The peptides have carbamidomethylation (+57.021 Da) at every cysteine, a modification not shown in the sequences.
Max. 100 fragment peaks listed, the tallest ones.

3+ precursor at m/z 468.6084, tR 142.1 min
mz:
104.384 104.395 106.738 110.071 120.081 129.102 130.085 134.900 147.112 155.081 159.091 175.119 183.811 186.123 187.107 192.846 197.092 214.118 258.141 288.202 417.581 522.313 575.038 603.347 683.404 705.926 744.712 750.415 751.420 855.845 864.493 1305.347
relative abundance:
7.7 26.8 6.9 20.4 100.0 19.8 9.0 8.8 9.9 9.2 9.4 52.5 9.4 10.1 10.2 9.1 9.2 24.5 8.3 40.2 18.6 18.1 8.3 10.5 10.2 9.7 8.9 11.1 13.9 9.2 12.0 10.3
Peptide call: VNVVQLASAPLHR
Assignment confidence: 90%
Modified residues: none
Chemical formula: C62H106N20O17
Mass error: -0.8 ppm
Share of listed intensity explained: 27%
Bonds covered: 4 of 12
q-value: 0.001
Protein: Transcriptional regulator, IclR family, C-terminal domain protein (L490_3655, A0ABR4RKW4)
Protein's organism: Bordetella bronchiseptica
Residues whose order the peaks leave open: V1-N2, V3-L6, A7-A9, P10-H12
Labelled peaks: 110.071 -> imm. H; 175.119 -> y1; 186.123 -> a2; 197.092 -> b2-NH3; 214.118 -> b2; 522.313 -> y4; 751.420 -> y7

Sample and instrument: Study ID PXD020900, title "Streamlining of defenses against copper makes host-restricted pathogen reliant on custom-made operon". In terms of species, the sample is from Bordetella bronchiseptica. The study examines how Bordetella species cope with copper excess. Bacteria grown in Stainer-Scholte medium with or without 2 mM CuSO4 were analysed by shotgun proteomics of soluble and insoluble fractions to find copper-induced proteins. Experimental condition: material: cells; medium: Stainer-Scholte medium. Peptides were generated by digestion with trypsin. Mass spectrometer used: Q Exactive.